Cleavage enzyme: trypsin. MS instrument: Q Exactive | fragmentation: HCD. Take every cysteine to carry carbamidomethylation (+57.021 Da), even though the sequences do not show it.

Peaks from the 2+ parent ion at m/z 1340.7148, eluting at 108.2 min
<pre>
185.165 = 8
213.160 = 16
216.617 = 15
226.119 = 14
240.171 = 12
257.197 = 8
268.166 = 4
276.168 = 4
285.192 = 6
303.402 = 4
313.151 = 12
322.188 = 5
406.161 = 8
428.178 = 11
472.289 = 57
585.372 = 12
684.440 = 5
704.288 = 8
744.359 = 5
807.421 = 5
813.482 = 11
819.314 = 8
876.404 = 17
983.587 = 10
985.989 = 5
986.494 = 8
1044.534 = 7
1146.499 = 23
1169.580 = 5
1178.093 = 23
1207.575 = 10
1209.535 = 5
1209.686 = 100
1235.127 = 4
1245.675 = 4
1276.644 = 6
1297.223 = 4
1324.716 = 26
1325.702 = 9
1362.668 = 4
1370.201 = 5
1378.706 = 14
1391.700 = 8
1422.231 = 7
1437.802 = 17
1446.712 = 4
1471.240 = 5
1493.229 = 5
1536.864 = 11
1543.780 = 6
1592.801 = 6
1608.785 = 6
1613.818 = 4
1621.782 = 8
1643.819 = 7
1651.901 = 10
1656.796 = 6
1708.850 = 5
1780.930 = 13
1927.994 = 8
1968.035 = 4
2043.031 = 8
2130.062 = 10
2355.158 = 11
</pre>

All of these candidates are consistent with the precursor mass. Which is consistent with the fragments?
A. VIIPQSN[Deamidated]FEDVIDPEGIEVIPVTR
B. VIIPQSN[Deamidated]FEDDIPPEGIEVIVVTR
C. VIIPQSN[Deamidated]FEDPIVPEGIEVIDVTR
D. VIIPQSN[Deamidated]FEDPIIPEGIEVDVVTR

A fits best. The b and y ion matches total 18 for A, 10 for B, 10 for C and 10 for D.

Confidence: 95%
Peak labels:
185.165  a2
213.160  b2
226.119  internal PQ
276.168  y2
313.151  internal PQS
428.178  internal PQSN[Deamidated]
472.289  y4
585.372  y5
684.440  y6
704.288  internal PQSN[Deamidated]FE
813.482  y7
983.587  y9
1169.580  y21-NH3^2
1178.093  y21^2
1209.686  y11
1324.716  y12
1437.802  y13
1536.864  y14
1651.901  y15
1780.930  y16
1927.994  y17
2043.031  y18
2130.062  y19
2355.158  y21